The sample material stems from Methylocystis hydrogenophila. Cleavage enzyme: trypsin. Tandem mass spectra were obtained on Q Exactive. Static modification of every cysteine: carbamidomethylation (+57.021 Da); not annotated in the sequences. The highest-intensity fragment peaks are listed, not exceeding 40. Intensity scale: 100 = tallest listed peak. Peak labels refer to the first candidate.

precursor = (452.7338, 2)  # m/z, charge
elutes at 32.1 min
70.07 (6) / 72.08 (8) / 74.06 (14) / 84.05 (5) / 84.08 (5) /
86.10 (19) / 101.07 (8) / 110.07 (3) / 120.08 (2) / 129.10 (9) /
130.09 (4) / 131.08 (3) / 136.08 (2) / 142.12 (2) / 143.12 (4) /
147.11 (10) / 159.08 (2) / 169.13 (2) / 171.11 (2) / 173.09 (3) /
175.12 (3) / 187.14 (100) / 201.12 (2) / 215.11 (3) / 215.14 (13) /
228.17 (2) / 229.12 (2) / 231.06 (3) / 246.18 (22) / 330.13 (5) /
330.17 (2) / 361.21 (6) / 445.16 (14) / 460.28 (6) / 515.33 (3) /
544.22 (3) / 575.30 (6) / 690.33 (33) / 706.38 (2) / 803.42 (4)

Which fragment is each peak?
- 147.11: y1 +K
- 246.18: y2 +V
- 361.21: y3 +D
- 460.28: y4 +V
- 575.30: y5 +D
- 690.33: y6 +D
- 803.42: y7 +L
- 215.14: b2 +TL
- 330.17: b3 +D
- 129.10: y1-H2O
- 130.09: y1-NH3
- 228.17: y2-H2O
- 74.06: a1
- 187.14: a2
- 201.12: LD-CO internal
- 229.12: LD internal
- 231.06: DD internal
- 330.13: DDV internal
- 445.16: DDVD internal
- 72.08: imm(V)
- 84.08: imm(K-NH3)
- 86.10: imm(L/I)

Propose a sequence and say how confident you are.
TLDDVDVK
Certainty: 0.99

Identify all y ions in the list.
y1, y2, y3, y4, y5, y6 and y7.